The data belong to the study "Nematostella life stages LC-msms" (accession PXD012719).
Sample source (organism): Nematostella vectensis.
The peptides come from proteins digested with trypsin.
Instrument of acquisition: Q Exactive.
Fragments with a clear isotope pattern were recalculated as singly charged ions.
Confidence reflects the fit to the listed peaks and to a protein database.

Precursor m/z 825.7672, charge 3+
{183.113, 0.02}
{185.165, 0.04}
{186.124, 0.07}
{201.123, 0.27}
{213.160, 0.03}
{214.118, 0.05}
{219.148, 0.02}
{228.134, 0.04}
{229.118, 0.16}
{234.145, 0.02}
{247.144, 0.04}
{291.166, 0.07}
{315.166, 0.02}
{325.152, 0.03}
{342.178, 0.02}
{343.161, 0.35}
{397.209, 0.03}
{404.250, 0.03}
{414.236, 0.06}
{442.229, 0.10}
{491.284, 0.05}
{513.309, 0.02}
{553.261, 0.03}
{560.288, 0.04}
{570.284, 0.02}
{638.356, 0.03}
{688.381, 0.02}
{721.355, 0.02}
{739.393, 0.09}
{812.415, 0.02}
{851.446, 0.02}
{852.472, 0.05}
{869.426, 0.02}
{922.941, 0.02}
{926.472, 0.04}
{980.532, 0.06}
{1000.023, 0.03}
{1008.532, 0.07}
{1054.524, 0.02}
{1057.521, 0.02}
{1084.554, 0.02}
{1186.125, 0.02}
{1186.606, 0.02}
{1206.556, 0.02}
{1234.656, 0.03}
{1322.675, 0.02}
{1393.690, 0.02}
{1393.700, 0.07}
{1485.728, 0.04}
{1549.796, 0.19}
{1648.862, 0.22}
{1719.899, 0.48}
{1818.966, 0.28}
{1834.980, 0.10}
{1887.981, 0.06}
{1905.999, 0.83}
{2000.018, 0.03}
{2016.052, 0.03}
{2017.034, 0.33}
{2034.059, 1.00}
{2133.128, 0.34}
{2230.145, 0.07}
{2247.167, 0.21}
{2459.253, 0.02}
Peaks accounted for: y2 +SK at 234.15, y3 +G at 291.17, y4 +L at 404.25, y5 +S at 491.28, y6 +F at 638.36, y7 +T at 739.39, y9 +QL at 980.53, y13 at 1393.70, y14 +R at 1549.80, y15 +V at 1648.86, y16 +A at 1719.90, y17 +V at 1818.97, y18 +S at 1906.00, y19 +Q at 2034.06, y20 +V at 2133.13, y21 +N at 2247.17, b2 +DL at 229.12, b3 +N at 343.16, b4 +V at 442.23, b5 +Q at 570.28, y16-H2O++ at 851.45, y18-H2O at 1887.98, y19-H2O at 2016.05, y19-NH3 at 2017.03, y19-H2O++ at 1008.53, y21-NH3 at 2230.15, b3-H2O at 325.15, b5-NH3 at 553.26, b20-NH3++ at 1084.55, a2 at 201.12, a3 at 315.17, a4 at 414.24, internal NV-CO at 186.12, internal NV at 214.12, internal LN at 228.13, internal NVQ at 342.18
Candidate peptides:
1. DLNVQSVAVRPSNDQLTFSLGSK, probability 0.99
Modifications: none; Elemental formula: C106H175N31O37; Calculated monoisotopic mass: 2474.2765 Da; Bonds covered: 16 of 22; Protein's organism: Nematostella vectensis